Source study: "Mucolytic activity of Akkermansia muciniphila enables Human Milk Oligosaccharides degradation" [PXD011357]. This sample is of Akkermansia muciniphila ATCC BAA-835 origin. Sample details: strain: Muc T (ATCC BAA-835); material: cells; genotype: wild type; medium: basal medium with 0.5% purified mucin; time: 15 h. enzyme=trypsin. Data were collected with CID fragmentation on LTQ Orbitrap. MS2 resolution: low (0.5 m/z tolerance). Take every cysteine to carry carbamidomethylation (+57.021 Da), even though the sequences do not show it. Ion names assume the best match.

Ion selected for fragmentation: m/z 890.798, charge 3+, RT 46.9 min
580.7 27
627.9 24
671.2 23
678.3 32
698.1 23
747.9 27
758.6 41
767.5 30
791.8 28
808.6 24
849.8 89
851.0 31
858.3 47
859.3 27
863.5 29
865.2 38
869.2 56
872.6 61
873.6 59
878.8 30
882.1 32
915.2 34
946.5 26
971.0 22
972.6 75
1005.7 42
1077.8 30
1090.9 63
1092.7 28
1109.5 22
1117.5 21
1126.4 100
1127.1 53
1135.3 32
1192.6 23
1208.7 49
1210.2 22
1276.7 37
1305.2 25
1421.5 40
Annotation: 972.6 y10, 872.6 b7, 678.3 b12++, 849.8 b15++ +IMV, 878.8 b16++ +G, 1090.9 b21++, 946.5 b18-H2O++, 791.8 b14-H2O++ or b14-NH3++, 1117.5 a10 or b22-H2O++, 1127.1 y22++ or b22++
Ranked matches:
* NFRLPEDGDTPIIMVGPGTGIAPFR - probable
Calculated mass: 2669.3636 Da | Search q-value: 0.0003